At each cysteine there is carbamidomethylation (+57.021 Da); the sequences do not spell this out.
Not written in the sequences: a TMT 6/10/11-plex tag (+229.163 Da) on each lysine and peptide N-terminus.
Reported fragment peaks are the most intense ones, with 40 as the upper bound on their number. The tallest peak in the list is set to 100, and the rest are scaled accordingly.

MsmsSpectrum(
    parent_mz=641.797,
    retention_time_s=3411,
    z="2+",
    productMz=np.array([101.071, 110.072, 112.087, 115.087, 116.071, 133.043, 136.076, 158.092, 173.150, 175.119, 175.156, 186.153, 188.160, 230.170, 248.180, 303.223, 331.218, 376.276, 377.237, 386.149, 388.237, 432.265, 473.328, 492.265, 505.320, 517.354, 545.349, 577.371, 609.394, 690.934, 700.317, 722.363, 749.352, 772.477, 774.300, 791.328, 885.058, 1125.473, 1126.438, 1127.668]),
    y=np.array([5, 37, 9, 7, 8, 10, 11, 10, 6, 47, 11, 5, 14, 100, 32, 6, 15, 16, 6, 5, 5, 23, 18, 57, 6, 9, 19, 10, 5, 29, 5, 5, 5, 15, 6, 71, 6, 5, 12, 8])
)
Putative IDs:
1) FDPCQCAR: 98%
Modifications: only the fixed ones | Formula: C50[13C]4H84N15[15N]O16S2 | Matched intensity: 49% | Backbone bonds with an ion: 4 of 7 | Taxon: Bos taurus
Peaks accounted for:
m/z 175.12: y1
m/z 791.33: y6
m/z 377.24: b1
m/z 492.27: b2
m/z 749.35: b4
m/z 158.09: y1-NH3
m/z 774.30: y6-NH3
m/z 386.15: internal PCQ
m/z 101.07: Q immonium
m/z 112.09: R-NH3 immonium
m/z 133.04: C(cam) immonium
m/z 230.17: tag ion

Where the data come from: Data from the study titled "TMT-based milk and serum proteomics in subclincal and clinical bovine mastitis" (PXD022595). Derived from Bos taurus. Protein cleavage by trypsin. Source instrument: Q Exactive.